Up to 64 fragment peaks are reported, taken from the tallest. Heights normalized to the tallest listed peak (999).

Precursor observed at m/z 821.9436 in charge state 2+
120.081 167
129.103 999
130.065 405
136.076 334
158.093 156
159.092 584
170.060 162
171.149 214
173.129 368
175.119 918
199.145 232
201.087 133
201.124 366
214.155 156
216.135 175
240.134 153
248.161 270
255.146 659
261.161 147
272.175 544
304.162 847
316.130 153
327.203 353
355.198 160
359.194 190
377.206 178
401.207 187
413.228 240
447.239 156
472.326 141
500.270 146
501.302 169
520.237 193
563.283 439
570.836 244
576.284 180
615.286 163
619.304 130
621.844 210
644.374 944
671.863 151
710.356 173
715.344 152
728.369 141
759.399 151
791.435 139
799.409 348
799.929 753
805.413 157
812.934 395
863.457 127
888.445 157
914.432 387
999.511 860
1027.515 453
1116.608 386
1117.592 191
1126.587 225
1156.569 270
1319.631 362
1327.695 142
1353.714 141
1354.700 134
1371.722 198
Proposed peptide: SLAEVVREDGTLTPR
Probability correct: 0.99
Mods: none
Share of listed intensity explained: 38%
Bond coverage: 8 of 14
Neutral mass: 1641.873 Da
Order taken from the database: S1-L2, A3-E4, V6-R7, G10-T13
Ion assignments:
| m/z | ion |
|---|---|
| 644.37 | y6 |
| 175.12 | y1 |
| 999.51 | b9 |
| 255.15 | y2-NH3 |
| 272.18 | y2 |
| 1027.52 | y9-NH3 |
| 812.93 | prec-H2O 2+ |
| 173.13 | a2 |
| 201.12 | b2 |
| 1126.59 | y10-NH3 |
| 621.84 | y11 2+ |
| 1371.72 | b13 |
| 401.21 | b4 |
| 888.45 | y8 |
| 158.09 | y1-NH3 |
| 759.40 | y7 |
| 500.27 | b5 |
| 1353.71 | b13-H2O |
| 1354.70 | b13-NH3 |

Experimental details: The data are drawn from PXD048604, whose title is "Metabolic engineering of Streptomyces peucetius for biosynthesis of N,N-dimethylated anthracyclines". Taxon: Streptomyces peucetius subsp. caesius. For digestion, trypsin was used. The peptide ions were fragmented by HCD; the mass spectrometer was Q Exactive HF.